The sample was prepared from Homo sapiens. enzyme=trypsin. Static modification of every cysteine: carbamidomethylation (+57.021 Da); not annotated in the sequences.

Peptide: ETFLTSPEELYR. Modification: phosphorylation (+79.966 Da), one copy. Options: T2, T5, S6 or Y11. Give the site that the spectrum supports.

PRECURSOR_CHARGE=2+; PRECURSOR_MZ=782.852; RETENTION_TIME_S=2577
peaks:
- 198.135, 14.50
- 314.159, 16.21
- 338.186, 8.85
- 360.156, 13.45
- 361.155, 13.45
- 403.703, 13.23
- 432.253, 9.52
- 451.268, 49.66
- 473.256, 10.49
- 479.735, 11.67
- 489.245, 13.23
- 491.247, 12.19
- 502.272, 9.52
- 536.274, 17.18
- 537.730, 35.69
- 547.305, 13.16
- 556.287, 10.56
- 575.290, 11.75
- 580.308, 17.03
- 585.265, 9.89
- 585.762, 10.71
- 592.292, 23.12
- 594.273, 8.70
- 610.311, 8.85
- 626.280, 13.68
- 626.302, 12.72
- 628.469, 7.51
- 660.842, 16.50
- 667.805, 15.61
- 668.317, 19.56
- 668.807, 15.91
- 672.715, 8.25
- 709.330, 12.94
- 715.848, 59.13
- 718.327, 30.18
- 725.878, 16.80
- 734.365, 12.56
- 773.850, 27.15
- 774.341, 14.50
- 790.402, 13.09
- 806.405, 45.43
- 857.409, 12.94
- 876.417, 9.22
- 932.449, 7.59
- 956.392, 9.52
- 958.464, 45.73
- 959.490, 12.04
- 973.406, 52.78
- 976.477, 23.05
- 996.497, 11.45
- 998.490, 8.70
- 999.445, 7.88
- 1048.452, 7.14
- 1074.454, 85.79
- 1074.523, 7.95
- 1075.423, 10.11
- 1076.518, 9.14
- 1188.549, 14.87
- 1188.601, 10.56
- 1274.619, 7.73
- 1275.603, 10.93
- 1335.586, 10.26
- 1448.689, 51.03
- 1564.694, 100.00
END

The ion evidence from b5 at 592.292 and y7 at 973.406 matches a modified S6 and not a modification on T5. The ions y8 2+ at 537.730, y7 at 973.406 and y8 at 1074.454 fit S6 and not T2. The modification must be on S6, not on Y11, to fit y3 at 451.268, y4 at 580.308 and y6 at 806.405. Modification site S6, peptide ETFLTS[Phospho]PEELYR.

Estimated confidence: highly likely
Peak assignments: y2 (338.186), b3-H2O (360.156), y6 2+ (403.703), y3 (451.268), b4 (491.247), y8 2+ (537.730), y4 (580.308), y9-H2O 2+ (585.265), y9-NH3 2+ (585.762), b5 (592.292), y9 2+ (594.273), y10 2+ (667.805), y11-H2O 2+ (709.330), y11 2+ (718.327), prec-H2O 2+ (773.850), prec-NH3 2+ (774.341), y6 (806.405), y7-NH3 (956.392), y7 (973.406), y8-H3PO4 (976.477), y8 (1074.454), prec (1564.694)